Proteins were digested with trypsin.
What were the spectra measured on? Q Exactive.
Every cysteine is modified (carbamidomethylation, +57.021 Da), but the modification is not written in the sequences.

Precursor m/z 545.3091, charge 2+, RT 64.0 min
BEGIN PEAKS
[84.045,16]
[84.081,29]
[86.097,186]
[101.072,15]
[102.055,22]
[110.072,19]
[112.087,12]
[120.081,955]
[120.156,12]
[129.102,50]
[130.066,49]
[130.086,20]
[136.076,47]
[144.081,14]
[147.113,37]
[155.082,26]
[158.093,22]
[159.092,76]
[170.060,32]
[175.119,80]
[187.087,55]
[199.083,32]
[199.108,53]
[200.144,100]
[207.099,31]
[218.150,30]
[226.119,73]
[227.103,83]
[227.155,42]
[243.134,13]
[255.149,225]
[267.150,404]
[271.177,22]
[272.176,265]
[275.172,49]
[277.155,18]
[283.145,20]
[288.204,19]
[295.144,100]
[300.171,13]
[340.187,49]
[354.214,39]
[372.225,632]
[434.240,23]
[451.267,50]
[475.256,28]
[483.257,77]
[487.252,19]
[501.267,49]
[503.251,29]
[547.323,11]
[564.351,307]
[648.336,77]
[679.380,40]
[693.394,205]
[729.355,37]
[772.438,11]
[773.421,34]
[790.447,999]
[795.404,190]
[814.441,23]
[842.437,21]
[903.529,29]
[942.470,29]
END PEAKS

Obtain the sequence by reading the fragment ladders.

Precursor (2+) at m/z 545.3091: neutral mass 1088.604 Da.

y-ion ladder, read starting at the C-terminus, from H2O plus a proton (19.018):
y1 175.119: +156.101 = R
y2 288.204: +113.085 = L/I
y3 451.267: +163.063 = Y
y4 564.351: +113.084 = L/I
y5 693.394: +129.043 = E
y6 790.447: +97.053 = P
y7 903.529: +113.082 = L/I
MH+ minus the last y ion: 186.08 = W

We match the spectrum to WLPELYLR, calculated mass 1088.602 Da. These steps cannot tell L from I.

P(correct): 0.99
Ion assignments: 84.045 is imm(E-H2O); 86.097 is imm(L/I); 102.055 is imm(E); 112.087 is imm(R-NH3); 136.076 is imm(Y); 158.093 is y1-NH3+; 159.092 is imm(W); 175.119 is y1+; 271.177 is y2-NH3+; 272.176 is a2+; 288.204 is y2+; 300.171 is b2+; 340.187 is internal-LPE; 434.240 is y3-NH3+; 451.267 is y3+; 503.251 is internal-PELY; 547.323 is y4-NH3+; 564.351 is y4+; 693.394 is y5+; 772.438 is y6-H2O+; 773.421 is y6-NH3+; 790.447 is y6+; 903.529 is y7+
Looks chimeric with: FFFFEPGAK [z=2] - 147.113 is y1+; 218.150 is y2+; 275.172 is y3+; 295.144 is b2+; 372.225 is y4+; 501.267 is y5+; 648.336 is y6+; 795.404 is y7+; 942.470 is y8+